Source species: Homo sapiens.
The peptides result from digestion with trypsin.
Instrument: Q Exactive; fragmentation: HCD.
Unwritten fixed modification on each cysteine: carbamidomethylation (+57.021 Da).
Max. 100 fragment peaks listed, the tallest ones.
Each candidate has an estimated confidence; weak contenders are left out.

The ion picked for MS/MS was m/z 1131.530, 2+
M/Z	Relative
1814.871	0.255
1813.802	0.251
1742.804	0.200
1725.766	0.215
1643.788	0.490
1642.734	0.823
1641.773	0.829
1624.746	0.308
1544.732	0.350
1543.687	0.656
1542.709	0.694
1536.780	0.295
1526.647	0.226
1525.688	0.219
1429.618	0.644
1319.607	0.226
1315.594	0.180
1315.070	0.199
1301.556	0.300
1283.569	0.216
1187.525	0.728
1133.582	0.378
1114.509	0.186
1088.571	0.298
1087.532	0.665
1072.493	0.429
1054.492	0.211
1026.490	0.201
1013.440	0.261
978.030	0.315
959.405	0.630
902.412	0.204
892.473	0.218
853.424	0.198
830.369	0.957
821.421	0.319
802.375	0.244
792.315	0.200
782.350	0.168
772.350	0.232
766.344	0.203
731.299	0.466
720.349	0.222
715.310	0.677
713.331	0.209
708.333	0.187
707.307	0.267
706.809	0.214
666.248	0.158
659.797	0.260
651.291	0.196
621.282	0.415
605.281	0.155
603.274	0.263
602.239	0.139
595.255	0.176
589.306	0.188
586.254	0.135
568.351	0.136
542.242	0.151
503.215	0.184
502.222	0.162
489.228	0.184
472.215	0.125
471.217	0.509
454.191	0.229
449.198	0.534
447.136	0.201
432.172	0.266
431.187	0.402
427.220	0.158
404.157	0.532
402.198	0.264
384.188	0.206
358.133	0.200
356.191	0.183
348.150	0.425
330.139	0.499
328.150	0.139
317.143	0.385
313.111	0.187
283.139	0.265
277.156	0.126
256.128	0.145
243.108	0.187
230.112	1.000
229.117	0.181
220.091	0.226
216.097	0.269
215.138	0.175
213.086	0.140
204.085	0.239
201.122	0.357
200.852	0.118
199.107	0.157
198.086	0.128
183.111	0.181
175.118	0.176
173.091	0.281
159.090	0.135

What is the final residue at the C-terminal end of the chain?
N, that is, asparagine.

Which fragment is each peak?
173.091  int(TA)
183.111  int(VT-H2O)
198.086  int(QS-H2O)
199.107  int(PT)
201.122  int(VT)
213.086  int(DP)
216.097  int(QS)
220.091  y2
229.117  int(EV)
230.112  int(TQ)
243.108  int(NQ)
317.143  int(TQS)
328.150  int(PTE)
330.139  y3-H2O
348.150  y3
356.191  int(NQI)
358.133  int(DNQ)
402.198  int(TATQ)
404.157  b3
427.220  int(PTEV)
431.187  y4-H2O
432.172  y4-NH3
449.198  y4
471.217  int(LDNQ)
502.222  y5-H2O
603.274  y6-H2O
621.282  y6
651.291  b11++
706.809  b12-NH3++
707.307  b12-NH3++ M+1
715.310  b12++
720.349  y7
731.299  b6
802.375  a7
830.369  b7
959.405  b8
1054.492  b9-H2O
1072.493  b9
1187.525  b10
1301.556  b11
1429.618  b12
1525.688  b13-NH3
1542.709  b13
1624.746  b14-NH3
1641.773  b14
1643.788  y15-NH3
1742.804  b15

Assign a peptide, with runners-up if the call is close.
KCDPTEVELDNQIVTATQSN
Confidence: secure